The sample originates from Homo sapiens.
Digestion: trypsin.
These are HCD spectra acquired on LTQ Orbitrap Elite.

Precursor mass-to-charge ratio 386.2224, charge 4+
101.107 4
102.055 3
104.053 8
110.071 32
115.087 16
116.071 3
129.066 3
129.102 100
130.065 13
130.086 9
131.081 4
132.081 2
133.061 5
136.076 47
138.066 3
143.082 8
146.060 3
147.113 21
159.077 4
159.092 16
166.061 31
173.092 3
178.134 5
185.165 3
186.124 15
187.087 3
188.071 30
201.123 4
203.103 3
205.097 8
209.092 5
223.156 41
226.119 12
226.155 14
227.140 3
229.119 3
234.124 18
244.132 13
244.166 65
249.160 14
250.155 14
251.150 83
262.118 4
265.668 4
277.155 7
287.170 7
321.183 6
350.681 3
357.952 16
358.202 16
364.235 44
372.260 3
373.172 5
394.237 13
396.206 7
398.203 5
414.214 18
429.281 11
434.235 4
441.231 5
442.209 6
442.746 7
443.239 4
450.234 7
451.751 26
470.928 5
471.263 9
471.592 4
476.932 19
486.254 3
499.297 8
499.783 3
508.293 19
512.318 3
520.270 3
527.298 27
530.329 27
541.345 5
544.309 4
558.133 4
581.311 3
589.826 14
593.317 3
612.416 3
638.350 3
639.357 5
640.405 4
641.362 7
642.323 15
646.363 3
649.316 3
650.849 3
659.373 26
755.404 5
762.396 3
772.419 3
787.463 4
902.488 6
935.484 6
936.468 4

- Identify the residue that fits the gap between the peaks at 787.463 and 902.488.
  Delta = 115.025; match: aspartate (D) (residue mass 115.027).

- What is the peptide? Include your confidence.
  IHIYLDKETGKPK (near certain)

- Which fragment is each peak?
  101.107  imm K
102.055  imm E
110.071  imm H
129.102  y_1-H2O
130.086  y_1-NH3
131.081  int(TG-CO)
136.076  imm Y
147.113  y_1
159.077  int(TG)
186.124  int(GK)
201.123  int(LD-CO)
223.156  a_2
226.155  y_2-H2O
227.140  y_2-NH3
229.119  int(LD)
244.132  int(DK)
244.166  y_2
249.160  int(IY-CO)
251.150  b_2
265.668  y_5(2+)
277.155  int(IY)
287.170  int(TGK)
321.183  y_6-H2O(2+)
357.952  y_12(4+)
358.202  y_12(4+) iso1
364.235  b_3
372.260  y_3
373.172  int(DKE)
394.237  y_7(2+)
414.214  int(HIY)
429.281  y_4
442.746  y_8-H2O(2+)
443.239  y_8-NH3(2+)
451.751  y_8(2+)
476.932  y_12(3+)
486.254  int(LDKE)
499.783  y_9-NH3(2+)
508.293  y_9(2+)
512.318  y_5-H2O
527.298  b_4
530.329  y_5
581.311  y_10-NH3(2+)
589.826  y_10(2+)
641.362  y_6-H2O
646.363  y_11(2+)
659.373  y_6
755.404  b_6
787.463  y_7
902.488  y_8